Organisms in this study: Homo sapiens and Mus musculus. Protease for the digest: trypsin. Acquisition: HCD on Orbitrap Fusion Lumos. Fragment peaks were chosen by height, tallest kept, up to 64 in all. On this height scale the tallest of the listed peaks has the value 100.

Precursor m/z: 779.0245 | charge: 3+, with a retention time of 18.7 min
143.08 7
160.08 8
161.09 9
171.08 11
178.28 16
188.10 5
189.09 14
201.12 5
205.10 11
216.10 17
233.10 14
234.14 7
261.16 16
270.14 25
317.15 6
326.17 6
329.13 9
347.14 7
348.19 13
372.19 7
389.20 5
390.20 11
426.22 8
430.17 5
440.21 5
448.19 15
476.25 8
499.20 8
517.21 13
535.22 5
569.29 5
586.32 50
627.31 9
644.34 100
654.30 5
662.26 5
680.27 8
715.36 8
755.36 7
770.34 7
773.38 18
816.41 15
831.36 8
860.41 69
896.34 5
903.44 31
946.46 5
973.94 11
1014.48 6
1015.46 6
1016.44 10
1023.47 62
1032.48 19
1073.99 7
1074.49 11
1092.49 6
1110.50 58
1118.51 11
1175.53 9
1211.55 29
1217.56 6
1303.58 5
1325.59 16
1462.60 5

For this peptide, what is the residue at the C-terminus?
Lysine (K)

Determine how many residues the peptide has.
22 amino acid residues.

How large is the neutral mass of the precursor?
2334.052 Da [(m/z − 1.00728) × 3].

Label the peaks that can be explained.
a2 = 161.09 | b2-18 = 171.08 | b2 = 189.09 | y2 = 261.16 | b3-18 = 270.14 | EPV internal = 326.17 | y3-18 = 372.19 | b4 = 389.20 | y3 = 390.20 | PVEN internal = 440.21 | y5-17 = 569.29 | y5 = 586.32 | y6 = 715.36 | y7 = 816.41 | y8 = 903.44 | b9 = 946.46 | y18(2+) = 973.94 | y9-18 = 1014.48 | y9-17 = 1015.46 | y9 = 1032.48 | y20(2+) = 1073.99 | y20(2+)+i = 1074.49 | b11 = 1118.51 | b12 = 1175.53 | y11 = 1217.56 | b13 = 1303.58

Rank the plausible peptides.
STVTGERQSGDGQESTEPVENK (confidence 99%)

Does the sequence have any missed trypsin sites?
1 in total, after R7.

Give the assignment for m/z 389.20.
The ion observed at m/z 389.20 is b4. It represents the first 4 residues (STVT), charge 1+.

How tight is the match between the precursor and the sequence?
Computed m/z 779.0263, giving -2.3 ppm error.

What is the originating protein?
Protein CASC3 (CASC3, O15234, Homo sapiens), residues 140 to 161.